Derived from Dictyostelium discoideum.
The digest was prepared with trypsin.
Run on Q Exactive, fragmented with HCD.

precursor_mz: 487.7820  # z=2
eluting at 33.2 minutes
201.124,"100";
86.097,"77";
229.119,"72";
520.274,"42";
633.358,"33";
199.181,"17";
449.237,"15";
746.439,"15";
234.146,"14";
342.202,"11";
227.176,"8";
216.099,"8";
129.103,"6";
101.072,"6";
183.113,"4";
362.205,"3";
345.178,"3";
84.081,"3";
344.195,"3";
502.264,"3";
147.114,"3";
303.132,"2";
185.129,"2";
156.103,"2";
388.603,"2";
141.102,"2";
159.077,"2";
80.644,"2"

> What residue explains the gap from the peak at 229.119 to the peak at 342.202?
The spacing comes out at 113.083. That corresponds to leucine or isoleucine (L/I), residue mass 113.084.

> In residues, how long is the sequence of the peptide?
Length: 9 residues.

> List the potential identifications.
1) DLLIASQSK, probability 0.99

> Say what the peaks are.
| m/z | ion |
|---|---|
| 84.081 | K-NH3 immonium |
| 86.097 | L/I immonium |
| 101.072 | Q immonium |
| 129.103 | y1-H2O+ |
| 147.114 | y1+ |
| 159.077 | AS internal |
| 185.129 | IA internal |
| 199.181 | LL-CO internal |
| 201.124 | a2+ |
| 216.099 | SQ internal |
| 227.176 | LL internal |
| 229.119 | b2+ |
| 234.146 | y2+ |
| 303.132 | SQS internal |
| 342.202 | b3+ |
| 344.195 | y3-H2O+ |
| 345.178 | y3-NH3+ |
| 362.205 | y3+ |
| 449.237 | y4+ |
| 502.264 | y5-H2O+ |
| 520.274 | y5+ |
| 633.358 | y6+ |
| 746.439 | y7+ |

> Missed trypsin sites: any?
None.

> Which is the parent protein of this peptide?
PH domain-containing protein DDB_G0275795 (DDB_G0275795, Q1ZXL0), residues 594 to 602.